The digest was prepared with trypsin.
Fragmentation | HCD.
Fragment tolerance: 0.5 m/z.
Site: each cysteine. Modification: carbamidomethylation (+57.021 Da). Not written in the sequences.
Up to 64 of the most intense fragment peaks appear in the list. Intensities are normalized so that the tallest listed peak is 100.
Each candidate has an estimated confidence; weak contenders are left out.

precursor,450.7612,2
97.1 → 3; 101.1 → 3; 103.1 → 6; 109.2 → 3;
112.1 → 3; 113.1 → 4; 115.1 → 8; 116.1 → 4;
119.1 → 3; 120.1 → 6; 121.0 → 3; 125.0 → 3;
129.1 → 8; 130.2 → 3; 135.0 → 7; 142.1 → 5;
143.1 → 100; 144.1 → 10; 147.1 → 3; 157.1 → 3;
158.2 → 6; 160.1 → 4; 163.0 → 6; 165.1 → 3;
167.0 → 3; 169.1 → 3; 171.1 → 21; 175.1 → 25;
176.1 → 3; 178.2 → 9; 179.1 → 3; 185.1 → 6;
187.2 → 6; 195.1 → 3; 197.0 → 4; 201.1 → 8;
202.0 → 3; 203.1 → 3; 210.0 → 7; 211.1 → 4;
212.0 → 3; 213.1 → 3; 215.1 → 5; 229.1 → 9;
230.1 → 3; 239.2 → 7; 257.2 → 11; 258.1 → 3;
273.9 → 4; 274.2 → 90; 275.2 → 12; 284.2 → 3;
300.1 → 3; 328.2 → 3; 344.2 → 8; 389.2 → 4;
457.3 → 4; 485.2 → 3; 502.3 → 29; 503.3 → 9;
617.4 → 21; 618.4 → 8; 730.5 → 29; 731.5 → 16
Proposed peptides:
1) AVLDLDVR (0.99)
PTMs: none | Calculated mass: 899.5076 Da | Error: +0.2 ppm | Matched intensity: 61% | Cleavages seen: 6 of 7 | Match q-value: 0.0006 | Neutral mass: 899.508 Da
Explained peaks: y(1) (175.1), y(2) (274.2), y(3) (389.2), y(4) (502.3), y(5) (617.4), y(6) (730.5), b(2) (171.1), b(3) (284.2), y(1)-H2O (157.1), y(2)-NH3 (257.2), y(4)-NH3 (485.2), a(2) (143.1), y(4) 13C (503.3), y(5) 13C (618.4), y(6) 13C (731.5)